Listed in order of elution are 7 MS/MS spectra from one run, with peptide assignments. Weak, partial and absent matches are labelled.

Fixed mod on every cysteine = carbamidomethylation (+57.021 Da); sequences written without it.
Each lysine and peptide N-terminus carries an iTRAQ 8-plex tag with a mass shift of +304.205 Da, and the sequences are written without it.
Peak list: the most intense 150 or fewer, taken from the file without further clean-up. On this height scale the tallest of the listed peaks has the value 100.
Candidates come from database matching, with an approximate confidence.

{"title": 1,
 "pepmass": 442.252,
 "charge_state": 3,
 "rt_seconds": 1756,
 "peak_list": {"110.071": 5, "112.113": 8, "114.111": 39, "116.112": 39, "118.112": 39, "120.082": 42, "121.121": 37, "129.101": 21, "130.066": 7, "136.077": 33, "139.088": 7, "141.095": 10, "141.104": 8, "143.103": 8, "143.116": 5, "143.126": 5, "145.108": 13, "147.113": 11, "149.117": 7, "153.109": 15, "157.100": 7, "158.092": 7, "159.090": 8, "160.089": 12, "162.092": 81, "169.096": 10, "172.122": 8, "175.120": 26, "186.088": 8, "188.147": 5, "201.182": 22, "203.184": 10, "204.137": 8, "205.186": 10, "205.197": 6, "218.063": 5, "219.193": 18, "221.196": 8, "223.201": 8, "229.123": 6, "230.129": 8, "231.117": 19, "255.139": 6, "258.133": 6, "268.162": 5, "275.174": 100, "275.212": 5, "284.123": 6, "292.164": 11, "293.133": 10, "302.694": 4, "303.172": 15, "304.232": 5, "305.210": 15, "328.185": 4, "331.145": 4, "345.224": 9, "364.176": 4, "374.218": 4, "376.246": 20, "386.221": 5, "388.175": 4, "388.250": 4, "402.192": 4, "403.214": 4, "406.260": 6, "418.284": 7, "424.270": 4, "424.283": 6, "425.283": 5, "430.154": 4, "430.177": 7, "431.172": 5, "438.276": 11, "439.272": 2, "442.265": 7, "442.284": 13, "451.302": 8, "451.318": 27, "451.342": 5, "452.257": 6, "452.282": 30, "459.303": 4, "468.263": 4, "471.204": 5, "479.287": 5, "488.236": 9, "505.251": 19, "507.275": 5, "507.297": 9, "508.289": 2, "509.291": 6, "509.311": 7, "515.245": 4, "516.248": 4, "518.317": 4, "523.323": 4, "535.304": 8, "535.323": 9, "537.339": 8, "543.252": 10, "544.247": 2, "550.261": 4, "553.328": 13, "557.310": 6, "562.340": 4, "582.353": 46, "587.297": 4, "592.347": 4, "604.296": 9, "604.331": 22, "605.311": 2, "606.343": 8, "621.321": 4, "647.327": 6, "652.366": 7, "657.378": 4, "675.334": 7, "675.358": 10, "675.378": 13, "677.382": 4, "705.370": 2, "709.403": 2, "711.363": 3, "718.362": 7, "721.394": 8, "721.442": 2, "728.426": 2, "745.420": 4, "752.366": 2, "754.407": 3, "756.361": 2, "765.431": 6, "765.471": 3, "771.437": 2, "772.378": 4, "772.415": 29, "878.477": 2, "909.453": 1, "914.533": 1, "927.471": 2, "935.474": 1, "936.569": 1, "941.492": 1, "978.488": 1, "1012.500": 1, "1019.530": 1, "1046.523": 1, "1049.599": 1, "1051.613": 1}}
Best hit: FTPAVCGLR (probable)
Identified fragments: reporter at 114.11, reporter at 116.11, reporter at 118.11, reporter at 121.12, y_1-NH3 at 158.09, y_1 at 175.12, y_3 at 345.22, a_1 at 424.28, b_1 at 452.28, y_4-NH3 at 488.24, y_4 at 505.25, b_2-H2O at 535.32, b_2 at 553.33, y_5-NH3 at 587.30, y_5 at 604.33, y_6 at 675.36, y_7 at 772.42, b_7-H2O at 1019.53

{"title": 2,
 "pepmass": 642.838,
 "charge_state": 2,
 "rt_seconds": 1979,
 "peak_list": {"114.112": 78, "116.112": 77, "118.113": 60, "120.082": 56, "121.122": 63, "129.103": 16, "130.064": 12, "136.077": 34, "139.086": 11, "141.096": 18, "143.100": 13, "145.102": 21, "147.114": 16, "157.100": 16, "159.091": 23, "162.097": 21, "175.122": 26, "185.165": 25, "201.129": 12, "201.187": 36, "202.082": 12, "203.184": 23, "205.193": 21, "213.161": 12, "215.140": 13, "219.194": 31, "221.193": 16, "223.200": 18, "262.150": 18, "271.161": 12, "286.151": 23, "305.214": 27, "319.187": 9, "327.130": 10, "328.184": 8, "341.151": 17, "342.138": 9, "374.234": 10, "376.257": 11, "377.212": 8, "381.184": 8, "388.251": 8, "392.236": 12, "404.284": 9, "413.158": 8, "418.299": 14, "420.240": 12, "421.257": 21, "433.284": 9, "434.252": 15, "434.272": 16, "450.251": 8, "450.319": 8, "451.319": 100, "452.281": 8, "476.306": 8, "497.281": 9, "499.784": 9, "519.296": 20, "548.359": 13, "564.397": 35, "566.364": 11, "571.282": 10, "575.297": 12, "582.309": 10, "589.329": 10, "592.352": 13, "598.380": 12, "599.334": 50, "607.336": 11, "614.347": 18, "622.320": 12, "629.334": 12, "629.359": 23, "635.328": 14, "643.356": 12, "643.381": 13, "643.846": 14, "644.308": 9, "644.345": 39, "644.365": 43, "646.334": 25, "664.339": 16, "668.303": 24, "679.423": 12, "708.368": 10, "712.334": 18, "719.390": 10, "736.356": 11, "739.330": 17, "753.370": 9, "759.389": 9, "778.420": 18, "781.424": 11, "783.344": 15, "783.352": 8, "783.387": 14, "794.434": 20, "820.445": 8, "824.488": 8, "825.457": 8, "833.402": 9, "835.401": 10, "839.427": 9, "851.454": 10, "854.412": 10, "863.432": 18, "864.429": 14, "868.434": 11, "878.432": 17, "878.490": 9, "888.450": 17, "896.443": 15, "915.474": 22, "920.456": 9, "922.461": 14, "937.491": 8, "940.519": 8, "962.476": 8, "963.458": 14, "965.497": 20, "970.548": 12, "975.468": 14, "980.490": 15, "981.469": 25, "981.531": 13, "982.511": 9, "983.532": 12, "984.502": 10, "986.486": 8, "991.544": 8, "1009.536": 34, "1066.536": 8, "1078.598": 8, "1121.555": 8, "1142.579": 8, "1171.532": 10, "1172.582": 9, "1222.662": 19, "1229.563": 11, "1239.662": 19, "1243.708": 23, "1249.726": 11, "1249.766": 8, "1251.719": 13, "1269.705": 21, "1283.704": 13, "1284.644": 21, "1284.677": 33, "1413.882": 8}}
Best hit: unassigned

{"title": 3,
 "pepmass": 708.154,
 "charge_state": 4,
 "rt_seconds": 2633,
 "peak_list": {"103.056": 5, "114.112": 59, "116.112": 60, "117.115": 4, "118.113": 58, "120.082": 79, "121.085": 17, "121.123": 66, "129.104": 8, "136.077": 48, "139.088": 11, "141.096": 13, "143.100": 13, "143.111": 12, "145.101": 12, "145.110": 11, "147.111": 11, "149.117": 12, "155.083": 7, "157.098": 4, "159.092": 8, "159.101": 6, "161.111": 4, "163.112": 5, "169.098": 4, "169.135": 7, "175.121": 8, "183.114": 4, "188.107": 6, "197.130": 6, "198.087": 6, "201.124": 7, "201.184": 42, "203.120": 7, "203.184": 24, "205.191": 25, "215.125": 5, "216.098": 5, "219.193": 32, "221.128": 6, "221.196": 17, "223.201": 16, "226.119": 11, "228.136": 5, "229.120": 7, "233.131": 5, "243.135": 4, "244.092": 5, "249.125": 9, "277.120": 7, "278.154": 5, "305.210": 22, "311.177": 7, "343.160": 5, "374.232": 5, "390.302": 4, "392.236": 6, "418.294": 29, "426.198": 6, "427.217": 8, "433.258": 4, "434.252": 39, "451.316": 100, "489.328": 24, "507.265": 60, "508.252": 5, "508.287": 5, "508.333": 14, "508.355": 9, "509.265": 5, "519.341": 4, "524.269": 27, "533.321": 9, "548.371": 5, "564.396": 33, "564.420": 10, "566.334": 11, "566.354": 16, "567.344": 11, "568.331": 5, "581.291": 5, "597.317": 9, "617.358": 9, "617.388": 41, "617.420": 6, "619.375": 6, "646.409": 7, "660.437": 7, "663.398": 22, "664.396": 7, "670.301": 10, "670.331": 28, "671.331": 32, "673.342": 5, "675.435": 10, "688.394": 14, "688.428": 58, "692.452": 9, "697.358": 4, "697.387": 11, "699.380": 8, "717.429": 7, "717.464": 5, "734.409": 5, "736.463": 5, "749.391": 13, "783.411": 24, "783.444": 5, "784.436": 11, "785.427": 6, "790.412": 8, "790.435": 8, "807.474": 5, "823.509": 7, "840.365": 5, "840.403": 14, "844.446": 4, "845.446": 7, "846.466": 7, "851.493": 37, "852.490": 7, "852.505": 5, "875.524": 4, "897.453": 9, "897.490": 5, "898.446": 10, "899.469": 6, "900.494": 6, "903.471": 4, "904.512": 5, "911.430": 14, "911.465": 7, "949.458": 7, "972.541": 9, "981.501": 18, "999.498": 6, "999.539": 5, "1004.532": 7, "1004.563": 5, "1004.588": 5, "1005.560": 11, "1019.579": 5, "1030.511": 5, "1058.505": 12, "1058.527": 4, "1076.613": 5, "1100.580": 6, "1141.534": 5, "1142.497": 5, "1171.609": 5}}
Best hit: LAQAYPAGPPTLDPVNDLQLK (probable)
Identified fragments: reporter at 114.11, reporter at 116.11, reporter at 117.12, reporter at 118.11, reporter at 121.12, immonium Y at 136.08, int PAG at 226.12, intact tag at 305.21, int NDL at 343.16, a_1 at 390.30, b_1 at 418.29, int DPVN at 426.20, int PTLD at 427.22, y_1 at 451.32, b_2 at 489.33, int PPTLD at 524.27, y_2 at 564.40, y_7 2+ at 567.34, b_3 at 617.39, y_3-NH3 at 675.44, b_4 at 688.43, y_3 at 692.45, b_5 at 851.49, b_5 isotope at 852.49, y_14-NH3 2+ at 897.49, b_7 at 1019.58, b_8 at 1076.61

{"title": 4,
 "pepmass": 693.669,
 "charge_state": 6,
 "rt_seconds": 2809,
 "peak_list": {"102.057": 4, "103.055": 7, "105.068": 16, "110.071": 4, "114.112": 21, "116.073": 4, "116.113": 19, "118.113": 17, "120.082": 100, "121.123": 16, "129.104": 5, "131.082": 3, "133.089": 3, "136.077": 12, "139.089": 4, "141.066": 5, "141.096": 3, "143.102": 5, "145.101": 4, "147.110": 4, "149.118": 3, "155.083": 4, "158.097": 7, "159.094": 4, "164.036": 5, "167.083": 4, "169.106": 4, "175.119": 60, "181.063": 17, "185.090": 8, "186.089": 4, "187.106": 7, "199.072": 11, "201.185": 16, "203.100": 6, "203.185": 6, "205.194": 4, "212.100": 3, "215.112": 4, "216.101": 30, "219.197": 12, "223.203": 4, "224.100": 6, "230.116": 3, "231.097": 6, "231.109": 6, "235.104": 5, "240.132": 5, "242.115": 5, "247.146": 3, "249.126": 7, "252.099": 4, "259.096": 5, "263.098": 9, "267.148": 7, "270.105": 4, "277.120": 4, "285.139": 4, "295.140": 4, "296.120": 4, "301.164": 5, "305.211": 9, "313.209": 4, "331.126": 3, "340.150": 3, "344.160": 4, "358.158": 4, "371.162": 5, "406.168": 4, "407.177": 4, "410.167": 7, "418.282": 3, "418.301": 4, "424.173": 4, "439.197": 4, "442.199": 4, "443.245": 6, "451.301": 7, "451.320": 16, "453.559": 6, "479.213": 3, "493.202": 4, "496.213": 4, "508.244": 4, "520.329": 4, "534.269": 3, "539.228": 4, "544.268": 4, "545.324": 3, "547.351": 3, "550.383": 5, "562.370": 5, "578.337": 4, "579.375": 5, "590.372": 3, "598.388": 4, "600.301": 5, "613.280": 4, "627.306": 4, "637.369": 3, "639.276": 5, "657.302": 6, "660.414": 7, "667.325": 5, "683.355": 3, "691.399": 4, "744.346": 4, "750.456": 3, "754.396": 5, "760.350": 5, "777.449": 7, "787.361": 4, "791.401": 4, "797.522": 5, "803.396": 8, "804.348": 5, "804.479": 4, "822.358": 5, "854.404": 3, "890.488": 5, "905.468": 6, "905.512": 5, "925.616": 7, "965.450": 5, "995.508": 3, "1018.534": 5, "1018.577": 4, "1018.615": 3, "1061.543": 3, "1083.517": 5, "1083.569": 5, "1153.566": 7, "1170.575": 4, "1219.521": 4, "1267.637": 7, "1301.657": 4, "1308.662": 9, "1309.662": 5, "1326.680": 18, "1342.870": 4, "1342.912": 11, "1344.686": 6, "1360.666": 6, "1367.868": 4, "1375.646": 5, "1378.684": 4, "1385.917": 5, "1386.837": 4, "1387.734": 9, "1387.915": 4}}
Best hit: not identified

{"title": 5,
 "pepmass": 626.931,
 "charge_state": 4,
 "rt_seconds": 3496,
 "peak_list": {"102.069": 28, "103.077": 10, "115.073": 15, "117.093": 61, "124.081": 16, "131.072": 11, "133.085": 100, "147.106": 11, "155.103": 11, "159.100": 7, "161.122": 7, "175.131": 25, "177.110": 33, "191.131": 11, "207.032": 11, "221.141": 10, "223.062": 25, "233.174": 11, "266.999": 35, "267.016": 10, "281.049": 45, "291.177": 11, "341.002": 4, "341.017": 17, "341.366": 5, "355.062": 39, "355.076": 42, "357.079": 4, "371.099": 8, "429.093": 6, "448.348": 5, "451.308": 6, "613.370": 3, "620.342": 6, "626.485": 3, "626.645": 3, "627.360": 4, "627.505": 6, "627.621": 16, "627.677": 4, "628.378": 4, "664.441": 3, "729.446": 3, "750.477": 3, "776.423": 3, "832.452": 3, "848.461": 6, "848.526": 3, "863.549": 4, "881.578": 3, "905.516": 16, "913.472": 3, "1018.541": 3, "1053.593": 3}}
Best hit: no peptide assigned

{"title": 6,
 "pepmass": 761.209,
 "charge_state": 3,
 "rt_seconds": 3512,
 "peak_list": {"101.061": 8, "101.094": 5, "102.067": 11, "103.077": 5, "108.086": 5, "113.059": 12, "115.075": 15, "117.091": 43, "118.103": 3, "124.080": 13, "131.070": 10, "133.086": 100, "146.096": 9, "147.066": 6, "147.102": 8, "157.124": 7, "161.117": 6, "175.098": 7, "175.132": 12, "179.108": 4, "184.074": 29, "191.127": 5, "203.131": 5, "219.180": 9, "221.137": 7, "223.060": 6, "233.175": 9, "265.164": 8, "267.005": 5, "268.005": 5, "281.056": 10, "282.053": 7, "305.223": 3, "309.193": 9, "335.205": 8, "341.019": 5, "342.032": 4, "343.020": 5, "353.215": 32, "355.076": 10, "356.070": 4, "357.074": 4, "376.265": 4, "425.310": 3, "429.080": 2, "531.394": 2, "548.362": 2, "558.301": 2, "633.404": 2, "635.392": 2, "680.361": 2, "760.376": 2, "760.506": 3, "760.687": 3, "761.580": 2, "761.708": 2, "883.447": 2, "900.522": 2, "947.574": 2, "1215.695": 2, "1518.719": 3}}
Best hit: no peptide assigned

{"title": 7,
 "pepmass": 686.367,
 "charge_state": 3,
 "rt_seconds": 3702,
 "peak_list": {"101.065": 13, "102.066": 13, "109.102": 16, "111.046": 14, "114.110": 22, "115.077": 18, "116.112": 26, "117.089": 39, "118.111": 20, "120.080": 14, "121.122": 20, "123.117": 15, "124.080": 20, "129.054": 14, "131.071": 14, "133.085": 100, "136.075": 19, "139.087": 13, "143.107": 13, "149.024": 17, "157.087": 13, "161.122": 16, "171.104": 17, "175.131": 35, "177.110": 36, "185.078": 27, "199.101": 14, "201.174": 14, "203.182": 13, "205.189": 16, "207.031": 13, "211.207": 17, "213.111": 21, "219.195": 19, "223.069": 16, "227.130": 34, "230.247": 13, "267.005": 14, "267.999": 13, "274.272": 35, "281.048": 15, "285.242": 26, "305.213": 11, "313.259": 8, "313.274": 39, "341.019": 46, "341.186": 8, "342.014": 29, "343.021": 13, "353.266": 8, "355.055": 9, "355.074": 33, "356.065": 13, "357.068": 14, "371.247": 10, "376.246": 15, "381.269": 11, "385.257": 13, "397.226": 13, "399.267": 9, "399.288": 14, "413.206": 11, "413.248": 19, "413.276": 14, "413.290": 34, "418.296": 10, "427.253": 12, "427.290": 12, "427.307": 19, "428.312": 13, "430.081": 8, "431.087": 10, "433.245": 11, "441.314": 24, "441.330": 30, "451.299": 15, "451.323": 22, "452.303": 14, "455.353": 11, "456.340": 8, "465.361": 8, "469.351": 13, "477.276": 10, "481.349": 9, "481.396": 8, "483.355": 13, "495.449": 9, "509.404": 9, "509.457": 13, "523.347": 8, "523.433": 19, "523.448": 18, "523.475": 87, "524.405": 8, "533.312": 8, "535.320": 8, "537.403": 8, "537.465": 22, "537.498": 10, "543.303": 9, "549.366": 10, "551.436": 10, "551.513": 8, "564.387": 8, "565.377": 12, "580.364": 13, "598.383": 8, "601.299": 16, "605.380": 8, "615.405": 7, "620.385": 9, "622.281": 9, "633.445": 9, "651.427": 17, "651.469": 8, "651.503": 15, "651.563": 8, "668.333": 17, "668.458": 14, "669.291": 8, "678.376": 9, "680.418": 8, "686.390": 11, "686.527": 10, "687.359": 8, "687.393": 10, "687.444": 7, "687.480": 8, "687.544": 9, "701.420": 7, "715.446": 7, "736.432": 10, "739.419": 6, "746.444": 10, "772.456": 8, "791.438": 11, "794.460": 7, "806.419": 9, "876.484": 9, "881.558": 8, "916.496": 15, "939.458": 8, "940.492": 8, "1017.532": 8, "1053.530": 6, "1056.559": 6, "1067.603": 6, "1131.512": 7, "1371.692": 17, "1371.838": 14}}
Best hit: unassigned

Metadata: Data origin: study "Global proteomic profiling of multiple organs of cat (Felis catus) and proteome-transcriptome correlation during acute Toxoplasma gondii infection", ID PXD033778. Species sampled: Felis catus. Experimental condition: time: 7 days post-infection. Digestion of the proteins employed trypsin. The peptides were measured on TripleTOF 5600.